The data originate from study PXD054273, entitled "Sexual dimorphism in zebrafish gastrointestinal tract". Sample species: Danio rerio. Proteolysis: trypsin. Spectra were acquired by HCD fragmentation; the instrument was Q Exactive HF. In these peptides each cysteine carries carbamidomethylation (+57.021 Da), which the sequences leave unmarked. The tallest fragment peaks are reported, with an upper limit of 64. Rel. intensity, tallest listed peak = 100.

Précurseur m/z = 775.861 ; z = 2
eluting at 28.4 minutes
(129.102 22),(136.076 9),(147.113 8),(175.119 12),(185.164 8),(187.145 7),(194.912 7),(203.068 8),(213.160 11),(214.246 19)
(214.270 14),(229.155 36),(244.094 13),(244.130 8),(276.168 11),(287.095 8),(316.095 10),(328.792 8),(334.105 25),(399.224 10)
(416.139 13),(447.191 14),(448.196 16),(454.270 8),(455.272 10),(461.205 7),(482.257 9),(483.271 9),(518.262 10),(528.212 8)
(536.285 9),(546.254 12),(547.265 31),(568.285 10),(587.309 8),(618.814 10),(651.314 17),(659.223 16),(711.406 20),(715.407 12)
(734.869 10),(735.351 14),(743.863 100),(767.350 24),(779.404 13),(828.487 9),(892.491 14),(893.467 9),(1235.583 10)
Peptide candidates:
  [Formyl]-SGNENELKDM[Oxidation]ITR (strong)
Chemical formula: C61H103N19O26S; Matched intensity: 25%; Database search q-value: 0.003; Species: Danio rerio; Neutral mass: 1549.707 Da
Interpreted peaks:
767.350  parent-NH3++
651.314  y5
659.223  b6
892.491  y7
779.404  y6
416.139  b4
715.407  y6-CH4SO
175.119  y1
276.168  y2
568.285  y9++
536.285  y4
828.487  y7-CH4SO
287.095  b3
587.309  y5-CH4SO